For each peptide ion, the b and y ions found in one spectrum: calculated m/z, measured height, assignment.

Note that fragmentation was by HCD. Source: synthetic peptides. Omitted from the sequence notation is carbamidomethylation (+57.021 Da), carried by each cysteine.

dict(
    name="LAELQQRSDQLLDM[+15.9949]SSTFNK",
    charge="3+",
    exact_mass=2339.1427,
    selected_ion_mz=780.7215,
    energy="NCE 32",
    mz_values=np.array([147.1128, 185.1284, 261.1557, 314.1711, 408.2242, 415.6893, 427.2551, 473.2028, 509.2718, 521.2698, 555.3137, 585.2991, 596.3038, 641.8411, 683.3359, 755.8966, 829.4143, 830.3713, 839.4734, 893.4254, 916.4464, 945.3982, 957.4547, 1013.9968, 1040.5044, 1041.5323, 1058.4823, 1078.5181, 1114.0366, 1169.5909, 1171.5664, 1282.6750, 1299.6249, 1395.7590, 1414.6519, 1510.7860]),
    intensity_values=np.array([11, 100, 35, 73, 26, 3, 13, 2, 19, 11, 5, 41, 20, 12, 35, 3, 10, 31, 7, 14, 3, 63, 24, 20, 3, 27, 32, 24, 15, 32, 10, 21, 3, 7, 1, 3]),
    label=["y1", "b2", "y2", "b3", "y3", "y7^2", "b4", "y8^2", "y4", "b9^2", "b5", "b10^2", "y5", "b11^2", "y6", "b13^2", "b14^2", "y7", "b7", "y15^2", "b16^2", "y8", "y16^2", "y17^2", "b18^2", "b9", "y9", "y18^2", "y19^2", "b10", "y10", "b11", "y11", "b12", "y12", "b13"]
)

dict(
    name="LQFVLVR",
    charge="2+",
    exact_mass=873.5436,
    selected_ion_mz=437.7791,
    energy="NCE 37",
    mz_values=np.array([175.1190, 242.1499, 274.1874, 387.2714, 389.2183, 486.3398, 633.4083, 761.4669]),
    intensity_values=np.array([46, 23, 12, 26, 2, 30, 100, 18]),
    label=["y1", "b2", "y2", "y3", "b3", "y4", "y5", "y6"]
)

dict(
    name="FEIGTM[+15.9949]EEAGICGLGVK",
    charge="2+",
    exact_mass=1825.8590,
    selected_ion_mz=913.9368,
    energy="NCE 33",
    mz_values=np.array([147.1128, 246.1812, 277.1183, 303.2027, 390.2024, 416.2867, 473.3082, 633.3389, 695.3069, 746.4229, 775.8813, 803.4444, 874.4815, 1003.5241, 1132.5667, 1279.6021, 1380.6498, 1437.6713]),
    intensity_values=np.array([19, 3, 100, 31, 3, 3, 28, 47, 3, 9, 3, 51, 54, 32, 41, 11, 3, 20]),
    label=["y1", "y2", "b2", "y3", "b3", "y4", "y5", "y6", "b6", "y7", "y15^2", "y8", "y9", "y10", "y11", "y12", "y13", "y14"]
)

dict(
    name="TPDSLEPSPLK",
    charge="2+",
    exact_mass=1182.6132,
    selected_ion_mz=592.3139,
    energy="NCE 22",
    mz_values=np.array([147.1128, 199.1077, 314.1347, 357.2496, 401.1667, 493.2637, 514.2507, 541.3344, 541.7900, 643.2933, 670.3770, 783.4611, 827.3781, 870.4931, 985.5201, 1037.5150, 1082.5729]),
    intensity_values=np.array([10, 25, 15, 13, 13, 5, 14, 68, 100, 38, 36, 20, 7, 23, 48, 11, 4]),
    label=["y1", "b2", "b3", "y3", "b4", "y9^2", "b5", "y5", "y10^2", "b6", "y6", "y7", "b8", "y8", "y9", "b10", "y10"]
)

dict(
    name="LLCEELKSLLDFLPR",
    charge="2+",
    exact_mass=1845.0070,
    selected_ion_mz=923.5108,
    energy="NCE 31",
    mz_values=np.array([175.1190, 227.1754, 272.1717, 385.2558, 387.2061, 516.2487, 532.3242, 544.8268, 645.2913, 647.3511, 665.8901, 731.3865, 758.3753, 760.4352, 810.4267, 866.9688, 873.5193, 960.5513, 973.5023, 1086.5863, 1088.6462, 1201.7303, 1314.6974, 1330.7729, 1459.8156, 1619.8462]),
    intensity_values=np.array([5, 9, 26, 9, 18, 8, 53, 1, 28, 19, 2, 2, 10, 19, 54, 16, 21, 100, 11, 6, 59, 31, 8, 17, 10, 8]),
    label=["y1", "b2", "y2", "y3", "b3", "b4", "y4", "y9^2", "b5", "y5", "y11^2", "b12^2", "b6", "y6", "y13^2", "y14^2", "y7", "y8", "b8", "b9", "y9", "y10", "b11", "y11", "y12", "y13"]
)

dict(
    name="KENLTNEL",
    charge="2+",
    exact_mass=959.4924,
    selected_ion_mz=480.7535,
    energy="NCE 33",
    mz_values=np.array([132.1019, 258.1448, 261.1445, 293.6634, 350.6848, 372.1878, 375.1874, 415.2061, 485.2718, 586.3195, 700.3624, 829.4050]),
    intensity_values=np.array([100, 11, 6, 4, 10, 27, 6, 13, 46, 27, 52, 44]),
    label=["y1", "b2", "y2", "b5^2", "b6^2", "b3", "y3", "b7^2", "b4", "b5", "b6", "b7"]
)

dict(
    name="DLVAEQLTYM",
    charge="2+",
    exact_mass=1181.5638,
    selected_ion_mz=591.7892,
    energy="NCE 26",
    mz_values=np.array([150.0583, 229.1183, 313.1216, 328.1867, 399.2238, 414.1693, 527.2534, 528.2664, 656.3250, 769.4091, 870.4567, 1033.5200]),
    intensity_values=np.array([100, 65, 83, 33, 12, 10, 10, 11, 16, 19, 21, 9]),
    label=["y1", "b2", "y2", "b3", "b4", "y3", "y4", "b5", "b6", "b7", "b8", "b9"]
)

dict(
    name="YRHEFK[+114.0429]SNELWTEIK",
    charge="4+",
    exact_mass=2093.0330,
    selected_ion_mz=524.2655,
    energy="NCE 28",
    mz_values=np.array([147.1128, 229.1190, 260.1969, 293.6403, 320.1717, 338.6869, 367.1745, 389.2395, 395.2289, 435.8705, 457.2306, 473.5652, 488.2434, 490.2871, 531.7594, 535.5917, 586.2732, 588.7809, 649.9831, 653.3022, 676.3665, 681.3566, 709.8442, 733.3416, 789.4505, 975.4796]),
    intensity_values=np.array([10, 2, 18, 2, 3, 7, 1, 6, 3, 10, 4, 5, 3, 43, 2, 3, 5, 8, 3, 70, 100, 2, 33, 5, 9, 3]),
    label=["y1", "b3^2", "y2", "b4^2", "b2", "y5^2", "b5^2", "y3", "y6^2", "b9^3", "b3", "b10^3", "b6^2", "y4", "b7^2", "b11^3", "b4", "b8^2", "b14^3", "b9^2", "y5", "y10^2", "b10^2", "b5", "y6", "b6"]
)

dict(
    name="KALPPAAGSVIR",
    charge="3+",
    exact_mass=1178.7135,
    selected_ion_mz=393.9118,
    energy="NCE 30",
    mz_values=np.array([175.1190, 194.1394, 205.6417, 237.6554, 254.1681, 288.2030, 289.6867, 313.2234, 325.2052, 385.7296, 387.2714, 410.2762, 434.2560, 474.3035, 531.3250, 578.3661, 602.3621, 649.4032, 673.3992, 706.4246, 770.4519, 793.4567]),
    intensity_values=np.array([30, 2, 3, 3, 12, 32, 2, 47, 1, 4, 19, 100, 6, 20, 86, 53, 64, 4, 23, 2, 4, 1]),
    label=["y1", "y3^2", "b4^2", "y4^2", "b5^2", "y2", "b6^2", "b3", "b7^2", "y8^2", "y3", "b4", "y9^2", "y4", "y5", "b6", "y6", "b7", "y7", "b8", "y8", "b9"]
)

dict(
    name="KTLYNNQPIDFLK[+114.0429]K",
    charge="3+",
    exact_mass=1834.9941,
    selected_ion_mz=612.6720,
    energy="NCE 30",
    mz_values=np.array([147.1128, 230.1499, 310.6738, 343.2340, 367.6952, 382.7187, 389.2507, 431.7245, 480.2509, 487.7871, 502.3347, 506.2973, 594.3064, 620.3402, 649.4032, 734.3832, 747.3910, 764.4301, 862.4418, 877.5142, 974.5670, 1072.5786, 1187.6055]),
    intensity_values=np.array([7, 5, 3, 18, 33, 1, 29, 24, 6, 45, 19, 21, 3, 18, 30, 19, 3, 100, 48, 23, 89, 1, 2]),
    label=["y1", "b2", "b5^2", "b3", "b6^2", "y5^2", "y2", "b7^2", "b8^2", "y7^2", "y3", "b4", "b10^2", "b5", "y4", "b6", "y11^2", "y5", "b7", "y6", "y7", "b9", "b10"]
)